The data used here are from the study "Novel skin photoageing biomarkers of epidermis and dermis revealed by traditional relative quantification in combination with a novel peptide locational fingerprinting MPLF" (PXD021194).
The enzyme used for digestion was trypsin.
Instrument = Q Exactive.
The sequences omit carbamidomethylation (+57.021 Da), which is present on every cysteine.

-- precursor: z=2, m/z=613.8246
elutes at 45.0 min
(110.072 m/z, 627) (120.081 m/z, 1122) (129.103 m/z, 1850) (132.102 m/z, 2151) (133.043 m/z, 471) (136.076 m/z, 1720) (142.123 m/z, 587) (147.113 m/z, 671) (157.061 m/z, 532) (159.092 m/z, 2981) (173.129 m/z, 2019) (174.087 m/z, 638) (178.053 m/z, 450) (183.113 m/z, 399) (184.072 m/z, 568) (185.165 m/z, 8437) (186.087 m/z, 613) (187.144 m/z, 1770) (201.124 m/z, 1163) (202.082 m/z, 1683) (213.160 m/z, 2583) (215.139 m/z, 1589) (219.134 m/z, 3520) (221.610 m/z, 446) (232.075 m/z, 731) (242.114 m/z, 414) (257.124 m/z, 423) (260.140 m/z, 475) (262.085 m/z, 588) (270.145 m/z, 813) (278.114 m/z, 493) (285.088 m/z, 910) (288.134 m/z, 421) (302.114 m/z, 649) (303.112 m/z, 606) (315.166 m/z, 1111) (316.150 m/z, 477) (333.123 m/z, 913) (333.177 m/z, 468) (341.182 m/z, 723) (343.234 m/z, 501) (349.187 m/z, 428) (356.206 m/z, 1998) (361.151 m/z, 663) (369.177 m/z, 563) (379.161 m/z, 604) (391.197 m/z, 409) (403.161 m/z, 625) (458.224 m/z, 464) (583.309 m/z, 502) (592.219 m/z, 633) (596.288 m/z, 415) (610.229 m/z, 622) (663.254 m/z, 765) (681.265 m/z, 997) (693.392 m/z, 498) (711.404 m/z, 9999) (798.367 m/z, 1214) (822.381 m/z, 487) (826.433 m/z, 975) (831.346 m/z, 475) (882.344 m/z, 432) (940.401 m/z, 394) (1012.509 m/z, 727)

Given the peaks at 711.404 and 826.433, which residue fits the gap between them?
Taking the difference yields 115.029, in agreement with aspartate (D), residue mass 115.027.

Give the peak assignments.
| m/z | ion |
|---|---|
| 147.11 | y1 |
| 343.23 | y3 |
| 711.40 | y7 |
| 356.21 | y7^2+ |
| 826.43 | y8 |
| 1012.51 | y9 |
| 215.14 | b2 |
| 129.10 | y1-18 |
| 693.39 | y7-18 |
| 187.14 | a2 |
| 369.18 | int PPSS |
| 403.16 | int TWD |
| 159.09 | imm W |

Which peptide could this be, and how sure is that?
ITWDPPSSPVK
Confidence: 99%
Competing matches: none found

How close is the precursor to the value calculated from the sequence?
Against the calculated m/z of 613.8244, the error is +0.3 ppm.